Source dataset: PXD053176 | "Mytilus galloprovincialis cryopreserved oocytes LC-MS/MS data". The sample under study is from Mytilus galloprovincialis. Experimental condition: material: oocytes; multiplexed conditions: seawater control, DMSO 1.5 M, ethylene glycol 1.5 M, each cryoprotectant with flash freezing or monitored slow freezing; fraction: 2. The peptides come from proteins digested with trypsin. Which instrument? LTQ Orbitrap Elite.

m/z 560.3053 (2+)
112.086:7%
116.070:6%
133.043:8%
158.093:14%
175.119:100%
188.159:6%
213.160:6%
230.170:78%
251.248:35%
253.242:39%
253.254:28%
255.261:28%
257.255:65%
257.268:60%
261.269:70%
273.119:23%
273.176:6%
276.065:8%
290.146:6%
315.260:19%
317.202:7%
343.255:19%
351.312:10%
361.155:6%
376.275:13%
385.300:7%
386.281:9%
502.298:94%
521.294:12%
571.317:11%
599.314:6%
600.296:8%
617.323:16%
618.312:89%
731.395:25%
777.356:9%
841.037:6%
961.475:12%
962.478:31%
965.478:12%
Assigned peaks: y1 at 175.119; y4 at 502.298; b3 at 618.312; whole tag at 230.170; b4 at 731.395; y2-17 at 273.119; a1 at 315.260; b1 at 343.255; y5 at 617.323; y1-17 at 158.093; y6 at 777.356; imm C(cam) at 133.043; b3-18 at 600.296; int. C(cam)N(deam) at 276.065; imm R-17 at 112.086; int. LV at 213.160; y2 at 290.146; y5-18 at 599.314
Ranking: {"(tmt)-IC(cam)N(deam)LVDR": "99%"}
Mods: a TMT 6/10/11-plex tag on the N-terminus, carbamidomethylation on C2 and deamidation on N3; Formula: C44[13C]4H83N12[15N]O15S; Theoretical neutral mass: 1118.5957 Da; Precursor mass error: +0.3 ppm; Intensity explained: 53%; Bonds covered: 6 of 6